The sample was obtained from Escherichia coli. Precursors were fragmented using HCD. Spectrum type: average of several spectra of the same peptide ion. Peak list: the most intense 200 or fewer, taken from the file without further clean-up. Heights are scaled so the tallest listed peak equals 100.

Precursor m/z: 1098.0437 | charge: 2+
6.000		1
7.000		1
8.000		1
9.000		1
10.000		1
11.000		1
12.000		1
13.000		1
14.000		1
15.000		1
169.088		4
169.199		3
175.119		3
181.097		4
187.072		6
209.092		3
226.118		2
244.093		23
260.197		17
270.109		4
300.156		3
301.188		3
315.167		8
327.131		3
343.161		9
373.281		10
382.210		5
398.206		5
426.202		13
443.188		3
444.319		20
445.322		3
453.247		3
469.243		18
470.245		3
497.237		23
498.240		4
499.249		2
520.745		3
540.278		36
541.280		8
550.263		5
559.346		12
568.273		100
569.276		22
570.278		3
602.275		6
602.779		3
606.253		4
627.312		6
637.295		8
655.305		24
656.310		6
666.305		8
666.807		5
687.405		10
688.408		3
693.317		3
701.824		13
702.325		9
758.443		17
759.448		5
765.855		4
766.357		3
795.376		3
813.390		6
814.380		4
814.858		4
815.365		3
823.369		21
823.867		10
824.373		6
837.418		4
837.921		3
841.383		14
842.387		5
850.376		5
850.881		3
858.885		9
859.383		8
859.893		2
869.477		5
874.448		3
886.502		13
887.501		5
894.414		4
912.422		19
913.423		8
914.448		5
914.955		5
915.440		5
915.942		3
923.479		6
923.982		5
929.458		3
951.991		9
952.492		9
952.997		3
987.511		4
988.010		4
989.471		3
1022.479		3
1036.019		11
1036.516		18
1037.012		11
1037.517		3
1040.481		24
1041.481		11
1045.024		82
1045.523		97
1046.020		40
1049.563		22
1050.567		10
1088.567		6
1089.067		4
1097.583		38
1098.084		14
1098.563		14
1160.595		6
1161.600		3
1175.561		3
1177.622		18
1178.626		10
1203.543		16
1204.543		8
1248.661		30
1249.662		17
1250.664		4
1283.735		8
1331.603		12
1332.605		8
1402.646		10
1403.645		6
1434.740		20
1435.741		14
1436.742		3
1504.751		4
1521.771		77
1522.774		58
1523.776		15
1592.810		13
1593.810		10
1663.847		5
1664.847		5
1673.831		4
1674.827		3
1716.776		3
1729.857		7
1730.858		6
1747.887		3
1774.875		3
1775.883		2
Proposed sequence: DAGVM(+15.99)A(+42.05)ASWAQYQAQDALIK
Reliability: very high
Modified residues: oxidation on M5 and trimethylation on A6
Theoretical neutral mass: 2194.0729 Da
Share of listed intensity explained: 33%
Cleavages seen: 16 of 19
Protein's organism: Escherichia coli
Order taken from the database: D1-A2, M5-A6, I19-K20
Ions assigned:
- b2, 187.072
- b3, 244.093
- y2, 260.197
- int DAL, 300.156
- a4, 315.167
- b4, 343.161
- y3, 373.281
- b5-CH4SO, 426.202
- int QAQD, 443.188
- y4, 444.319
- y4 M+1, 445.322
- y5, 559.346
- y6, 687.405
- y6 M+1, 688.408
- y7, 758.443
- y7 M+1, 759.448
- y8-NH3, 869.477
- y8, 886.502
- y8 M+1, 887.501
- y9, 1049.563
- y9 M+1, 1050.567
- y10-NH3, 1160.595
- y10-NH3 M+1, 1161.600
- y10, 1177.622
- y10 M+1, 1178.626
- y11, 1248.661
- y11 M+1, 1249.662
- y11 M+2, 1250.664
- y12, 1434.740
- y12 M+1, 1435.741
- y12 M+2, 1436.742
- y13-NH3, 1504.751
- y13, 1521.771
- y13 M+1, 1522.774
- y13 M+2, 1523.776
- y14, 1592.810
- y14 M+1, 1593.810